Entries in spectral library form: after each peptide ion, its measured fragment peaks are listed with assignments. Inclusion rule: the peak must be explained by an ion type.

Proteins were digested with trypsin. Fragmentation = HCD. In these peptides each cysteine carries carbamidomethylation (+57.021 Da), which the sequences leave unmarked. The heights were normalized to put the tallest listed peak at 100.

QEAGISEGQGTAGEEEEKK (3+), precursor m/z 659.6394
> 186.087, 10 internal GQ
> 189.087, 8 internal SE-28
> 217.081, 10 internal SE
> 230.113, 13 a2
> 240.098, 9 b2-18
> 241.082, 16 b2-17
> 258.108, 16 b2
> 275.207, 11 y2
> 312.118, 15 b3-17
> 329.146, 6 b3
> 368.156, 8 b4-18
> 369.140, 21 b4-17
> 404.251, 7 y3
> 481.242, 10 b5-18
> 482.221, 15 b5-17
> 568.272, 9 b6-18
> 631.795, 12 y12^2
> 632.297, 12 y12^2 iso1
> 653.635, 100 prec-18^3
> 662.335, 9 y5
> 696.322, 8 y13^2
> 697.314, 10 b7-18
> 730.829, 9 y14-18^2
> 739.833, 79 y14^2
> 796.377, 9 y15^2
> 824.885, 15 y16^2
> 848.400, 25 y7
> 860.404, 25 y17^2
> 919.435, 20 y8
> 1020.485, 9 y9
> 1077.503, 20 y10
P(correct): 99%